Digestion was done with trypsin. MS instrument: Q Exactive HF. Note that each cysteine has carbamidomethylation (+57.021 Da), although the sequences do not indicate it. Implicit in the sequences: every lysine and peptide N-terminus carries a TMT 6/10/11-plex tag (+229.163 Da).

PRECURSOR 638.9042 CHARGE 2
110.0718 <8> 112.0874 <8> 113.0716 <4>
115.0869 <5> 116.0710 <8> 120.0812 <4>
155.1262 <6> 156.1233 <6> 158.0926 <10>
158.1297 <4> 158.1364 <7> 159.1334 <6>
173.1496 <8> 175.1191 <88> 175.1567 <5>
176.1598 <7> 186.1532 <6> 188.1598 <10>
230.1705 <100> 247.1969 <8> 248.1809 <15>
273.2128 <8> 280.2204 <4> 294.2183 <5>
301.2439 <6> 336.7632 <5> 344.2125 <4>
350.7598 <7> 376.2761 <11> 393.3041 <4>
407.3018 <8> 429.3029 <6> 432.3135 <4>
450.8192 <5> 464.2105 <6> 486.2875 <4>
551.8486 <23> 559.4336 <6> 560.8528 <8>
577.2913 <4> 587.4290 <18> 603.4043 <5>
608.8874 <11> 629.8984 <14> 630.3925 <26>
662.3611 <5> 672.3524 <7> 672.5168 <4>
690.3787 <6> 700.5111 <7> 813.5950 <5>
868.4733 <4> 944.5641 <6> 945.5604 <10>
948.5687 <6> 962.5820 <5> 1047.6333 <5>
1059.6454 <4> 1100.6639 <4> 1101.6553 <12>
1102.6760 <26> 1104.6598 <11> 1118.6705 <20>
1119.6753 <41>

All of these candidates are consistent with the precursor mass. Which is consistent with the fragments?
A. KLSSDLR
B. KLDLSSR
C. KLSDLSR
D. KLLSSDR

The answer is D. The counts of b and y ions that match are 7 for A, 7 for B, 7 for C and 10 for D.

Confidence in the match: 0.95
Ion assignments:
whole tag: 230.1705
y1: 175.1191
b6: 1102.6760
precursor-17^2: 630.3925
b6^2: 551.8486
b1: 587.4290
precursor-18^2: 629.8984
y1-17: 158.0926
Imm-R-17: 112.0874
b2: 700.5111
y6: 690.3787
y4: 464.2105
a1: 559.4336
b3: 813.5950
b4^2: 450.8192
a2: 672.5168
y5: 577.2913